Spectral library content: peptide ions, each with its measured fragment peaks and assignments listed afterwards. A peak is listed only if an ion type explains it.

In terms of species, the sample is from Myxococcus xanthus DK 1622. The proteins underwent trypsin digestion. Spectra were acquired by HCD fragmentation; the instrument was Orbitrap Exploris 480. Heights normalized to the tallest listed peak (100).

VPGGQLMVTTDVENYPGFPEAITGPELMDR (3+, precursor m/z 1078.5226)
<pre>
1328.651(100) (y12)
1629.795(58) (y15)
815.401(52) (y15^2)
918.437(41) (y8)
782.425(27) (b8)
817.389(27) (y7)
1099.544(26) (b11)
664.831(25) (y12^2)
1604.763(24) (b15)
683.354(21) (b7)
1031.516(17) (y9)
302.150(16) (int. PGF)
1441.703(15) (b14)
1198.623(14) (b12)
760.365(13) (y6)
1102.555(12) (y10)
1327.666(12) (b13)
298.140(11) (int. PEA)
896.928(8) (y16^2)
1532.757(7) (y14)
1587.746(6) (b15-17)
883.467(6) (b9)
411.222(6) (int. PEAI)
584.289(6) (int. PGGQLM)
738.368(5) (y13^2)
1231.610(5) (y11)
528.246(5) (int. PGFPE)
1906.913(5) (y17)
552.314(5) (b6)
534.268(5) (y4)
</pre>
Reliability: 95%

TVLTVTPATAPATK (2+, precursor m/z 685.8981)
<pre>
756.425(100) (y8)
857.473(82) (y9)
416.251(42) (y4)
1057.589(42) (y11)
956.542(34) (y10)
397.245(33) (b4-18)
1170.673(29) (y12)
415.255(22) (b4)
314.208(20) (b3)
496.314(16) (b5-18)
296.197(15) (b3-18)
378.716(12) (y8^2)
576.835(9) (y12-18^2)
588.339(7) (y6)
487.287(6) (y5)
302.172(6) (y3-17)
429.240(6) (y9^2)
597.362(6) (b6-18)
676.900(5) (precursor-18^2)
659.374(4) (y7)
615.374(4) (b6)
738.414(4) (y8-18)
839.462(3) (y9-18)
514.326(3) (b5)
387.262(3) (a4)
1152.659(3) (y12-18)
341.182(3) (int. PATA)
1039.577(3) (y11-18)
270.144(3) (int. TPA)
</pre>
Reliability: 99%

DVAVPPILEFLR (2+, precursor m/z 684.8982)
<pre>
984.588(100) (y8)
492.798(59) (y8^2)
286.140(55) (b3)
887.534(8) (y7)
385.210(7) (b4)
444.268(6) (y7^2)
1154.691(5) (y10)
367.198(3) (b4-18)
1083.656(3) (y9)
357.215(3) (a4)
627.391(3) (y11^2)
677.399(2) (y5)
967.567(2) (y8-17)
268.130(2) (b3-18)
564.320(1) (y4)
</pre>
Reliability: 99%

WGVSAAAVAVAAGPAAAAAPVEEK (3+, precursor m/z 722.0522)
<pre>
814.432(100) (y8)
601.320(90) (y5)
743.394(82) (y7)
1053.559(67) (y11)
885.468(65) (y9)
527.283(55) (y11^2)
672.359(55) (y6)
1111.587(51) (b13)
813.427(46) (b9)
1110.583(43) (y12)
742.391(33) (b8)
956.509(23) (y10)
1181.630(23) (y13)
912.491(23) (b10)
382.208(19) (int. PAAAA)
983.531(17) (b11)
297.156(14) (int. AAGP)
453.245(11) (int. PAAAAA)
311.172(11) (int. PAAA)
</pre>
Reliability: 99%